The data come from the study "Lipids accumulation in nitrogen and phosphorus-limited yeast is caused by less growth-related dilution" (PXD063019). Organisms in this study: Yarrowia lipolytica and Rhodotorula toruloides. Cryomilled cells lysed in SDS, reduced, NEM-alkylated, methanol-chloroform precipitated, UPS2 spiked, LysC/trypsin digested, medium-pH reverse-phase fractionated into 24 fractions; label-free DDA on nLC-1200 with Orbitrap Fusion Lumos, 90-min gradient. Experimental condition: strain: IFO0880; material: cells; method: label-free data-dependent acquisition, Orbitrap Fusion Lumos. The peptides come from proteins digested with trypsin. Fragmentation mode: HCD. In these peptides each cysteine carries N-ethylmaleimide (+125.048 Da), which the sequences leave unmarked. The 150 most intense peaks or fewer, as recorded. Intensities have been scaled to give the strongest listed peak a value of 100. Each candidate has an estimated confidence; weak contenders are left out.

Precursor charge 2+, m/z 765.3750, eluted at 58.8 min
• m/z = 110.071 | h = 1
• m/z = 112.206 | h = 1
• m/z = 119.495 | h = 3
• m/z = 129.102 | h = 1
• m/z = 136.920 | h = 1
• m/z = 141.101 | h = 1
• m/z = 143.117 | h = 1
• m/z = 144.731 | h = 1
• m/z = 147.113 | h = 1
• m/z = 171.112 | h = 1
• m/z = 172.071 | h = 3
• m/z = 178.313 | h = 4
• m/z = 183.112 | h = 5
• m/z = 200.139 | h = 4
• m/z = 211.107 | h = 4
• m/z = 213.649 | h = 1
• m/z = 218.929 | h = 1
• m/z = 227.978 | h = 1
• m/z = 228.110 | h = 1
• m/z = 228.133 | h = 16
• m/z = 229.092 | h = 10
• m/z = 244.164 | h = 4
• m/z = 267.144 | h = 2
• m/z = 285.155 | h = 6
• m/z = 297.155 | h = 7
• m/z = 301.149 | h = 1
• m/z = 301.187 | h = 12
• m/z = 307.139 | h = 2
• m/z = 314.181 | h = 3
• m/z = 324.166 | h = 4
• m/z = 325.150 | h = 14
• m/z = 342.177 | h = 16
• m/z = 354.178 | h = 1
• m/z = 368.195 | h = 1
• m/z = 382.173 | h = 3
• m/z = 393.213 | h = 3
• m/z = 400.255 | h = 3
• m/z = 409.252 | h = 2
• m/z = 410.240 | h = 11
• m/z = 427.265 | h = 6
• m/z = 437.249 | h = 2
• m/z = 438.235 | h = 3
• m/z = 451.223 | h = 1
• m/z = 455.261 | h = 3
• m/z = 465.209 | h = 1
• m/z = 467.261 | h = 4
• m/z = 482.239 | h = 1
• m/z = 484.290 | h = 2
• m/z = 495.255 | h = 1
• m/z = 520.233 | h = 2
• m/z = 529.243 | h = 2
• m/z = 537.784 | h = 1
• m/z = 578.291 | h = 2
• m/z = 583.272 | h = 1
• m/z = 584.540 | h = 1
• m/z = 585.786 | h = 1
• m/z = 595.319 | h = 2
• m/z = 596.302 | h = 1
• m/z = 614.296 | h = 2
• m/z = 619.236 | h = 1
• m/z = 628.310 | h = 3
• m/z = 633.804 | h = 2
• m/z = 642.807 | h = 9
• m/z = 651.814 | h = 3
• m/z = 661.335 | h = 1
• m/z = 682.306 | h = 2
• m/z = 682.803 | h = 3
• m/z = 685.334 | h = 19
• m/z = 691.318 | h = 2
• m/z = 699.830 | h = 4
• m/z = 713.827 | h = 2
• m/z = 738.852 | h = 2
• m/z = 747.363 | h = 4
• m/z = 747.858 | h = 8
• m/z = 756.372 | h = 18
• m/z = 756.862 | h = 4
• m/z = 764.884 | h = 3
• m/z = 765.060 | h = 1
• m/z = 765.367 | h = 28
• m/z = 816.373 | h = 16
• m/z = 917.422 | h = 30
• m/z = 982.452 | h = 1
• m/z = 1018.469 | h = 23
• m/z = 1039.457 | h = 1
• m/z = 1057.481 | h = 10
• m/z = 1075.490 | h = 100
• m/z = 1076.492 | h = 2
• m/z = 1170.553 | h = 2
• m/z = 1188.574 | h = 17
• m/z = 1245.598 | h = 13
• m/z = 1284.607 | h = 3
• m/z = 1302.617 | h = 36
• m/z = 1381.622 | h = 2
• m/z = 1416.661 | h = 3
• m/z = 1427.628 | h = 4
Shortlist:
1. LNGGLGTTMGCVGPK - 99%
Modified residues: only the fixed ones
Formula: C64H108N18O21S2
Error: -1.5 ppm
Intensity explained: 77%
Backbone bonds with an ion: 14 of 14
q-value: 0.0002
Measured neutral mass: 1528.735 Da
Order not shown by the fragments: none
Ions assigned: y1 at 147.11; y2 at 244.16; y3 at 301.19; y4 at 400.26; y5 at 628.31; y6 at 685.33; y7 at 816.37; y8 at 917.42; y9 at 1018.47; y10 at 1075.49; y11 at 1188.57; y12 at 1245.60; y13 at 1302.62; y13²⁺ at 651.81; y14 at 1416.66; b2 at 228.13; b3 at 285.16; b4 at 342.18; b5 at 455.26; y1-H2O at 129.10; y10-H2O at 1057.48; y10-H2O²⁺ at 529.24; y11-H2O at 1170.55; y11-H2O²⁺ at 585.79; y12-H2O²⁺ at 614.30; y13-H2O at 1284.61; y13-H2O²⁺ at 642.81; y14-H2O²⁺ at 699.83; b2-NH3 at 211.11; b3-H2O at 267.14; b4-H2O at 324.17; b4-NH3 at 325.15; b5-H2O at 437.25; b5-NH3 at 438.24; b6-NH3 at 495.26; b7-H2O at 595.32; b7-NH3 at 596.30; a2 at 200.14; a4 at 314.18; a5 at 427.27; parent-H2O²⁺ at 756.37; parent-NH3²⁺ at 756.86; internal-GL-CO at 143.12; internal-GL at 171.11; internal-NG at 172.07; internal-NGG at 229.09; y10 iso1 at 1076.49